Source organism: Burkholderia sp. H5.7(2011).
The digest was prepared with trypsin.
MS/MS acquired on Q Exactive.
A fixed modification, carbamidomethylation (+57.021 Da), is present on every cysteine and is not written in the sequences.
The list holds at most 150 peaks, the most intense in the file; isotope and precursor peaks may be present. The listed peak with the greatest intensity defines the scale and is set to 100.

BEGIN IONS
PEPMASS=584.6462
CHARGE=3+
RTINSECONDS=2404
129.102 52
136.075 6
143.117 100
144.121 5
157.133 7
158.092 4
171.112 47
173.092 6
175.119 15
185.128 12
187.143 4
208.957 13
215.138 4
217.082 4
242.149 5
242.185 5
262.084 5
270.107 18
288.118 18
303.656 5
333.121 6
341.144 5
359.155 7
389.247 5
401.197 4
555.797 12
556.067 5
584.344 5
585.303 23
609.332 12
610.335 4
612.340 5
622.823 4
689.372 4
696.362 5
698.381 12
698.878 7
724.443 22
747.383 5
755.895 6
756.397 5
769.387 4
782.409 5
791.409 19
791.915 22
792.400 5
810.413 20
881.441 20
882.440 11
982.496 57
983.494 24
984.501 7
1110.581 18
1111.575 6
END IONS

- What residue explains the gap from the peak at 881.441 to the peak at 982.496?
  The gap equals 101.055 and corresponds to threonine (T), which has a residue mass of 101.048.

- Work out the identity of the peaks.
  175.119 = y1, 389.247 = y3, 609.332 = y5, 696.362 = y6, 810.413 = y7, 881.441 = y8, 982.496 = y9, 1110.581 = y10, 555.797 = y10^2+, 612.340 = y11^2+, 698.381 = y13^2+, 755.895 = y14^2+, 791.409 = y15^2+, 171.112 = b2, 242.149 = b3, 158.092 = y1-17, 792.400 = y7-18, 689.372 = y13-18^2+, 747.383 = y14-17^2+, 782.409 = y15-18^2+, 143.117 = a2, 157.133 = internal LA-28, 173.092 = internal TA, 185.128 = internal LA, 187.143 = internal LT-28, 215.138 = internal LT, 217.082 = internal DT, 242.185 = internal LK, 270.107 = internal ADT-18, 288.118 = internal ADT, 359.155 = internal ADTA, 136.075 = Imm-Y, 144.121 = a2 isotope, 610.335 = y5 isotope, 698.878 = y13^2+ isotope, 756.397 = y14^2+ isotope, 791.915 = y15^2+ isotope, 882.440 = y8 isotope, 983.494 = y9 isotope, 984.501 = y9 2nd isotope, 1111.575 = y10 isotope

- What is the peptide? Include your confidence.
  GLADTALKTANSGYLTR
Match confidence: 0.99
Lower-ranked matches: none

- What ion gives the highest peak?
  For m/z 143.117, the assignment is a2: the first 2 residues (GL), charge 1+, minus CO.

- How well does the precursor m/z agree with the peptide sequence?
  With a calculated m/z of 584.6477, the error comes to -2.6 ppm.

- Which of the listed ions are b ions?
  b2 and b3.

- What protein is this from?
  DNA-directed RNA polymerase subunit beta' (rpoC, A0A2S8I1R0, Burkholderia cepacia), residues 787 to 803; the same sequence is also encoded elsewhere (other genes: 3).